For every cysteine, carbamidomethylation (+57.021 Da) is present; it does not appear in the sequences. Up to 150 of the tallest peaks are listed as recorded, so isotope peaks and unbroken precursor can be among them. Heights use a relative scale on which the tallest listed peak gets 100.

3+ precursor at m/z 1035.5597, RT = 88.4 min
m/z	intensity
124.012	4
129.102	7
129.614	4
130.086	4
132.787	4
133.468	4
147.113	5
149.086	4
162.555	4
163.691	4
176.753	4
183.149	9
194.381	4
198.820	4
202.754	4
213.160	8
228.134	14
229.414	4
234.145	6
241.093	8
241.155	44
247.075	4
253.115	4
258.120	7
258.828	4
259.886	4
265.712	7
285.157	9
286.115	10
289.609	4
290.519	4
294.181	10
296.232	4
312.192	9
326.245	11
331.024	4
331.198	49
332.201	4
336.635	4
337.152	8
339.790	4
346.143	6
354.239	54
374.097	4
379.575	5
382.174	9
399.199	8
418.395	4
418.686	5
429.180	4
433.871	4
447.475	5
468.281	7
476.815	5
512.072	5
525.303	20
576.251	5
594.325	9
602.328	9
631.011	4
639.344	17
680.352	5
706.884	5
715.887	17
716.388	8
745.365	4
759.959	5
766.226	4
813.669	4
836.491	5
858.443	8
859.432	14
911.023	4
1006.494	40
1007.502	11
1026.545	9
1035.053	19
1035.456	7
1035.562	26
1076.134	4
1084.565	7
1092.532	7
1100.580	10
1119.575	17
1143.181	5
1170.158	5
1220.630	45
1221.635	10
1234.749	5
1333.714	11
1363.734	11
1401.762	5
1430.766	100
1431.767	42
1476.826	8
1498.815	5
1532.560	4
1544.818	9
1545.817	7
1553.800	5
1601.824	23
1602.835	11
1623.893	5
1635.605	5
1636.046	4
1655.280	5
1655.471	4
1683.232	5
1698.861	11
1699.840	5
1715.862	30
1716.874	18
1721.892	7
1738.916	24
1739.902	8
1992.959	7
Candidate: (+42.01)-HGTVKAENGKLVINGNPITIFQERDPSK 0.90
Error: +5.1 ppm; Bonds covered: 13 of 27; Observed mass: 3103.657 Da; Stretches of unproven order: H1-I13, Q22-E23, R24-D25
What each peak is:
147.11,y1
234.15,y2
331.20,y3
602.33,y5
859.43,y7
1006.49,y8
1119.58,y9
1220.63,y10
1333.71,y11
1430.77,y12
715.89,y12^2
1544.82,y13
1601.82,y14
1715.86,y15
858.44,y15^2
129.10,y1-18
130.09,y1-17
706.88,y12-18^2
1698.86,y15-17
1035.56,precursor^3
213.16,int. LV
228.13,int. IN
285.16,int. ING
286.12,int. NGN
294.18,int. PIT-18
312.19,int. PIT
326.25,int. LVI
399.20,int. INGN
332.20,y3 13C
716.39,y12^2 13C
1007.50,y8 13C
1221.64,y10 13C
1431.77,y12 13C
1545.82,y13 13C
1602.84,y14 13C
1716.87,y15 13C

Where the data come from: Sample origin: Homo sapiens. Precursors were fragmented using HCD.